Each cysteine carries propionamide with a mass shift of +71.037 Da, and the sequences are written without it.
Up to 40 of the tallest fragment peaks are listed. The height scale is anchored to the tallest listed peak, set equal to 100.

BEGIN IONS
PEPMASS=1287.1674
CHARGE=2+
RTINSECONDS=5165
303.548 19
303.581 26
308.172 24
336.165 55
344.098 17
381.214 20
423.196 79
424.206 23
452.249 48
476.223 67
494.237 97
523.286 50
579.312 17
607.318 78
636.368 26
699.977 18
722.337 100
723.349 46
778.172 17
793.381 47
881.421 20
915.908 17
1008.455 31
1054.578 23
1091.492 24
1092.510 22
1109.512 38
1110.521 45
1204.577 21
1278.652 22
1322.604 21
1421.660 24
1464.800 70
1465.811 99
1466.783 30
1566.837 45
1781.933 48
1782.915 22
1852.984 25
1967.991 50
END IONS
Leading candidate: [Formyl]-GIHSAIDASQTPDVVFASILAAFSK (prob. 90%)
Formula: C116H181N29O37
Calculated mass: 2572.3173 Da
Error: +1.1 ppm
Matched intensity: 66%
Bond coverage: 13 of 24
Protein's organism: Bos taurus
Neutral mass: 2572.320 Da
Residues the ladder does not order: G1-H3, S9-Q10, P12-V15, F16-I19, F23-K25
Labelled peaks:
381.21 → y3+
452.25 → y4+
523.29 → y5+
636.37 → y6+
1054.58 → y10+
1464.80 → y14+
336.17 → b3+
423.20 → b4+
494.24 → b5+
607.32 → b6+
722.34 → b7+
793.38 → b8+
1008.46 → b10+
1109.51 → b11+
476.22 → b5-H2O+
1091.49 → b11-H2O+
308.17 → a3+
1278.65 → p-NH3++
1110.52 → b11+ 13C
1465.81 → y14+ 13C

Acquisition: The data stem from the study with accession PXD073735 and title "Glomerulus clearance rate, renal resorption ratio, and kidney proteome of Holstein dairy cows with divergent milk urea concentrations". Species sampled: Bos taurus. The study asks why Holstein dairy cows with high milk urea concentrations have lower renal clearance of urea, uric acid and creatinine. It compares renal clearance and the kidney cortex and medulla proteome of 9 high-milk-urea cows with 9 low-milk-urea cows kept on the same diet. Sample conditions: strain: German Holstein; material: kidney cortex and medulla; medium: total mixed ration, 15% crude protein. Protease used: trypsin. Mass spectrometer: Q Exactive HF.